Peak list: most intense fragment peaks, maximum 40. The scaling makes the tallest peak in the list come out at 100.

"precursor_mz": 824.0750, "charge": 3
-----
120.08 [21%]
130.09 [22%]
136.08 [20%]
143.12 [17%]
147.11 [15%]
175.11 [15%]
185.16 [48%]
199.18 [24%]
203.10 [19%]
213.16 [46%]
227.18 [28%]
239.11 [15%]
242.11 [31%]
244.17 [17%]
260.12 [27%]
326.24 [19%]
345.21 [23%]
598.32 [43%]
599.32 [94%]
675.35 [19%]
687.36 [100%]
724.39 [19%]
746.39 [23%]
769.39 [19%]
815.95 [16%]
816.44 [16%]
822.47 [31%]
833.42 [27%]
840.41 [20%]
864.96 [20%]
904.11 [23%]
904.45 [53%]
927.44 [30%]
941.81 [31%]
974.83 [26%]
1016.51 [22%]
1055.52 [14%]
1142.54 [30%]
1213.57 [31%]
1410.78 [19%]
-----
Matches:
#1 VIVGSMSVQDLQASQSAC[Carbamidomethyl]YWLK - highly likely, 90%
Modifications: carbamidomethylation on C18 | Precursor error: -0.0 ppm | Explained intensity: 25% | Backbone bonds with an ion: 7 of 21 | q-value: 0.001 | Observed mass: 2469.203 Da
Assignments: [(147.11, "y1"), (840.41, "y6"), (927.44, "y7"), (1142.54, "y9"), (1213.57, "y10"), (213.16, "b2"), (1016.51, "b10"), (130.09, "y1-NH3"), (185.16, "a2"), (136.08, "immonium Y")]

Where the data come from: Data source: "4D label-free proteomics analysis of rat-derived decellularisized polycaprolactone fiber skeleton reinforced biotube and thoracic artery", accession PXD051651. The biological material was derived from Rattus norvegicus. The sample: material: decellularized polycaprolactone fiber reinforced biotube. Digested with trypsin. Spectra were acquired by HCD fragmentation; the instrument was Orbitrap Fusion.